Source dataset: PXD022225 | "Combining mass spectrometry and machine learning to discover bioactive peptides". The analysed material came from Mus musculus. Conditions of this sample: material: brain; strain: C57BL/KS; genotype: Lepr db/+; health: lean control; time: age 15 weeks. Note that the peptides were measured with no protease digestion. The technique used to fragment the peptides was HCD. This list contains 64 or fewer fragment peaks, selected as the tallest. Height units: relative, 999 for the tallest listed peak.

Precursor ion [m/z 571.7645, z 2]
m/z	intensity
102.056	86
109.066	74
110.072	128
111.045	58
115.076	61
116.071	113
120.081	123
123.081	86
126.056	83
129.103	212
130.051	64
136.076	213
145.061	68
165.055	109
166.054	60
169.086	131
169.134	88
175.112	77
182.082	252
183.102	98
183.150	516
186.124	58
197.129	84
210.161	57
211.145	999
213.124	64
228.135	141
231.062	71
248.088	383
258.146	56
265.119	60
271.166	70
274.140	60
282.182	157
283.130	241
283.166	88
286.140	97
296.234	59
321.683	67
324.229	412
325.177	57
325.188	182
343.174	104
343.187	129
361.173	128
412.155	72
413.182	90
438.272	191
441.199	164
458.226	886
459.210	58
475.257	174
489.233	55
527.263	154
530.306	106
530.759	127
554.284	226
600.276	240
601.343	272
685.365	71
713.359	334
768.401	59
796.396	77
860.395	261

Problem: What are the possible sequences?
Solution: RADQELM(+15.99)TY - 99%

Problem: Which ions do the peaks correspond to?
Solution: y1 182.082, y2 283.130, b3 343.174, b5 600.276, b6 713.359, b7 860.395, y2-18 265.119, y3-18 412.155, b7-64 796.396, a6 685.365, imm(E) 102.056, imm(Y) 136.076

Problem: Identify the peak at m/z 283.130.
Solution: The peak at m/z 283.130 is assigned to y2, which represents the last 2 residues (TY), charge 1+.

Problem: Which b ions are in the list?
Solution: b3, b5, b6 and b7.

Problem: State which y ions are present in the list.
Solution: y1 and y2.

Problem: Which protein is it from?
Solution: Guanine nucleotide-binding protein G(I)/G(S)/G(T) subunit beta-1 (Gnb1, P62874), residues 256 to 264.